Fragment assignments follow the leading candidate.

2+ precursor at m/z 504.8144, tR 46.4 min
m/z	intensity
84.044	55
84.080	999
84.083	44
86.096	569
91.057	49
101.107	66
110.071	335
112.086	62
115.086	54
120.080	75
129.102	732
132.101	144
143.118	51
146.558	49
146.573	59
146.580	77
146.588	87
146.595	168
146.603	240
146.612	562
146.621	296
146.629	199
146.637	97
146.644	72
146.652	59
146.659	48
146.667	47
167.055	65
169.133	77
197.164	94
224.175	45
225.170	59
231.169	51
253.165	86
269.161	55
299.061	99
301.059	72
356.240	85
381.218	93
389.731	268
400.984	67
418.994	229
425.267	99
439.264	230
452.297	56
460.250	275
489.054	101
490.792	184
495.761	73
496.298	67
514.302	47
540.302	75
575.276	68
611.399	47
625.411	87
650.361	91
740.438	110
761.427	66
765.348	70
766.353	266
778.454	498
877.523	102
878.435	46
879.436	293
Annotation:
ion	m/z
y1+	132.101
y2+	231.169
y5+	540.302
b3+	356.240
b7+	778.454
b7++	389.731
b8+	877.523
b8++	439.264
b4-NH3+	452.297
b7-NH3+	761.427
b7-NH3++	381.218
a1+	101.107
precursor-NH3++	496.298
imm. K-NH3	84.080
imm. L/I	86.096
imm. R-NH3	112.086
What it could be:
1. KARLPPDVL, probability 0.95
Error: +1.5 ppm
Cleavages seen: 4 of 8
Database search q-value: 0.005
From protein: DNA-dependent protein kinase catalytic subunit (PRKDC, P78527)
Protein positions: 2913-2921
Organism: Homo sapiens
Observed mass: 1007.614 Da

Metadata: The sample originates from Homo sapiens. Sample conditions: run type: fraction series; strain: SK-N-MC expressing HLA-A*02:01; material: cells; health: Ewing sarcoma; treatment: interferon gamma; dose: 100 IU/mL; time: 24 h; extract: HLA class I peptides (bb7.2 immunoprecipitation); fraction: 8. These peptides were analyzed without prior protease digestion. Acquisition details: instrument Orbitrap Fusion, fragmentation HCD.